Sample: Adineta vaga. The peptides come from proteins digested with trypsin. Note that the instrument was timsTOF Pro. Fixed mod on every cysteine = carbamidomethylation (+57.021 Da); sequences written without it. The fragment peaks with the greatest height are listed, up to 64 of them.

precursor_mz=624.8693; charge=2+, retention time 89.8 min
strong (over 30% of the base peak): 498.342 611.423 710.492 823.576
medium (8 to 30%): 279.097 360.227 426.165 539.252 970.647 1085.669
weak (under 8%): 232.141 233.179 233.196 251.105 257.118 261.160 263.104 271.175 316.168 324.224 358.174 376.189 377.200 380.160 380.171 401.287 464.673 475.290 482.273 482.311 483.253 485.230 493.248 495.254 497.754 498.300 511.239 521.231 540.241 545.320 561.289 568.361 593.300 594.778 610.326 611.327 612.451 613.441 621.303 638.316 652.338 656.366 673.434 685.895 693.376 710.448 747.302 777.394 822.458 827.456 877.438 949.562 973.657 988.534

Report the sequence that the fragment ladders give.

The uncharged mass of the precursor at m/z 624.8693 (2+) is 1247.724 Da.

The y-ion series, read from the C-terminus, with a start of 19.018 (water plus a proton):
y(n) 401.287: +382.269 = unidentified residues
y(n) 498.342: +97.055 = P
y(n) 611.423: +113.081 = L/I
y(n) 710.492: +99.069 = V
y(n) 823.576: +113.084 = L/I
y(n) 970.647: +147.071 = F
y(n) 1085.669: +115.022 = D
The whole peptide (MH+) lies 163.06 above the last y ion, matching Y

b series, read from the N-terminus, starting from a proton (1.007):
b2 279.097: +278.090 = maybe D + Y, or F + M, or M + M(+15.99); order not shown
b3 426.165: +147.068 = F
b4 539.252: +113.087 = L/I
b5 638.316: +99.064 = V

Combined: YDFLVLP(382.269 Da). These steps give only the mass of each gap. Any L could be I.

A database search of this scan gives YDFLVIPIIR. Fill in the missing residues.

382.269: IIR, 382.269 by calculation
Peptide mass: 1247.728 Da (calculated).

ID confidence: confident, 99%
Fragment annotation:
a2	251.105
FL internal	261.160
DF internal	263.104
y2-NH3	271.175
b2	279.097
FLV internal	360.227
DFL internal	376.189
y3	401.287
b3	426.165
y4	498.342
b4	539.252
a5	610.326
y5	611.423
b5	638.316
y6	710.492
y7	823.576
y8	970.647
y9	1085.669